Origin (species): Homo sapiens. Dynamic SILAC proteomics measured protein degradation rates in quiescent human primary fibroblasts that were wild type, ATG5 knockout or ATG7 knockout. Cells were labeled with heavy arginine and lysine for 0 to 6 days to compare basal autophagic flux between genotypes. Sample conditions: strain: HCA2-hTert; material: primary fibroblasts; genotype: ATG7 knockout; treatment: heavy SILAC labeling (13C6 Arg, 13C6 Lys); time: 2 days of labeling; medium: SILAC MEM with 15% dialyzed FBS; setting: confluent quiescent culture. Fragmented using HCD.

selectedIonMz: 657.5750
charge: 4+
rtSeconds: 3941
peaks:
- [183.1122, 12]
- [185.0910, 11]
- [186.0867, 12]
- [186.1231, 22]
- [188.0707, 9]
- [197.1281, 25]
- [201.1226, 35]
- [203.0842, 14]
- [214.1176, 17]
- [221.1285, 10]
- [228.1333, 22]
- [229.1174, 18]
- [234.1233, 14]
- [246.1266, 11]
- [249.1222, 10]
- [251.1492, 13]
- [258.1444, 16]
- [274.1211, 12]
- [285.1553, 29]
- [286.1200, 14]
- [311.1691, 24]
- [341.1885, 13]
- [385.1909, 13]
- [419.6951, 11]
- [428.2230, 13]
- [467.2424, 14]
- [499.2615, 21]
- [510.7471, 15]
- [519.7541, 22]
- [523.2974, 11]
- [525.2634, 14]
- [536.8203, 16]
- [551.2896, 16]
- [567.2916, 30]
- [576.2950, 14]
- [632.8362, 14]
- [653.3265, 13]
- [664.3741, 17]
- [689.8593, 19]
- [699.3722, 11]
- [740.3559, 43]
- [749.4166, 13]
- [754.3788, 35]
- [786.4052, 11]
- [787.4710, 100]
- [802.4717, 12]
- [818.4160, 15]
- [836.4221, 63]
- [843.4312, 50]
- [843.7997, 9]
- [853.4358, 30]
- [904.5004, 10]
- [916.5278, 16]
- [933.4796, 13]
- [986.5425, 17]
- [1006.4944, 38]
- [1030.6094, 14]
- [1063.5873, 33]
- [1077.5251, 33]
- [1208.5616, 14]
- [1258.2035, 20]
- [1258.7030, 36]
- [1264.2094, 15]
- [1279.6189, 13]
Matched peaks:
y3	341.1885
y4	428.2230
y5	499.2615
y7	699.3722
y8	786.4052
y9	843.4312
y10	1006.4944
y11	1077.5251
y12	1208.5616
y13	1279.6189
b5	551.2896
b6	664.3741
b8	836.4221
b9	933.4796
b9^2+	467.2424
y2-H2O	186.1231
y8-NH3^2+	385.1909
b8-H2O	818.4160
a5	523.2974
prec-NH3^4+	653.3265
int(AMA)	274.1211
int(ANV)	285.1553
Peptide: SVNHLLGDPMANVAMAYGSSIASHGK
Posterior probability: 99%
Modifications: none
Molecular formula: C112H179N33O36S2
Precursor error: +2.9 ppm
Share of listed intensity explained: 35%
Stretches of unproven order: S1-L5, G7-D8, M10-V13, S20-I21, H24-K26